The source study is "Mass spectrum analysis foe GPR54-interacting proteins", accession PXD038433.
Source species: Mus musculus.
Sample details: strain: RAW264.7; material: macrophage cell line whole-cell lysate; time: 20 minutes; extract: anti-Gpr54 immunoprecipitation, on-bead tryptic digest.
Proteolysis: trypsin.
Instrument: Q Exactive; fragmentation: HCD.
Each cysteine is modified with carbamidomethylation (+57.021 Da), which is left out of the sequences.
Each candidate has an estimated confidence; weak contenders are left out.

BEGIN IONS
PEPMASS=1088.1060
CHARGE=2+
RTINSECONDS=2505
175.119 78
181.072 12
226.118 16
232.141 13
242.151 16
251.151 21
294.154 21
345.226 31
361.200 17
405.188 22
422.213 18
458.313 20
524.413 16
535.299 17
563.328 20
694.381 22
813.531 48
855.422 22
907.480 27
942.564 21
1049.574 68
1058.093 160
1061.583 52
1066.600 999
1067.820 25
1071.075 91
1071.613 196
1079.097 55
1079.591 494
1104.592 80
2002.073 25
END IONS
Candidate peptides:
1. [Carbamyl]-HLQLAIRNDEELNKLLGR (confidence 90%)
Elemental formula: C93H159N31O29 | Monoisotopic mass: 2174.1920 Da | Explained intensity: 43% | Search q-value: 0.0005
Explained peaks: [(1079.591, "precursor-NH3++"), (1071.613, "y9"), (1104.592, "b9"), (175.119, "y1"), (1079.097, "precursor-H2O++"), (813.531, "y7"), (345.226, "y3"), (907.480, "b15-NH3++"), (405.188, "b3-NH3"), (294.154, "b2"), (942.564, "y8"), (458.313, "y4"), (422.213, "b3"), (535.299, "b4"), (242.151, "LQ internal"), (232.141, "y2"), (181.072, "b1")]